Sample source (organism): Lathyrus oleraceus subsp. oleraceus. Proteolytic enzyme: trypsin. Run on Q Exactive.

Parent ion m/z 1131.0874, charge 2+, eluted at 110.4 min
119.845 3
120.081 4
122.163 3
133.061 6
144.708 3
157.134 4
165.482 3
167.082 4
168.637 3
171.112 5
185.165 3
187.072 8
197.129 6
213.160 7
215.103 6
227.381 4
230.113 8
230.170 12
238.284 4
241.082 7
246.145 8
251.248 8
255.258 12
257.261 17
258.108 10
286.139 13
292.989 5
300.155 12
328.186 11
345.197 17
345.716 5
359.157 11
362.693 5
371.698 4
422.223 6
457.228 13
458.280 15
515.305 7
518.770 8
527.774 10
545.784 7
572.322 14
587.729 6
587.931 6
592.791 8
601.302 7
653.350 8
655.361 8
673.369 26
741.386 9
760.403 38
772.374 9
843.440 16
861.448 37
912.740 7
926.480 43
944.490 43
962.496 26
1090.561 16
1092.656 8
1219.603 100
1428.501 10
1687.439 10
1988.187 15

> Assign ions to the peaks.
y1 133.061
internal-LG 171.112
internal-IV-CO 185.165
internal-DA 187.072
internal-IV 213.160
internal-VD 215.103
internal-TQ 230.113
tag ion 230.170
y2 246.145
internal-QE 258.108
internal-VDA 286.139
y3-NH3 300.155
internal-IVD 328.186
b1 345.197
internal-TQE 359.157
internal-EIVD 457.228
b2 458.280
b3 515.305
b4 572.322
b5-H2O 655.361
b5 673.369
b6 760.403
b7-H2O 843.440
b7 861.448
b8-H2O 944.490
b8 962.496
b9 1090.561
b10 1219.603

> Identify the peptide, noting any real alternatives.
(+229.16)-DLGGTSTTQEIVDAVIDALN (99%)

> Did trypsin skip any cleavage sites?
The peptide contains none.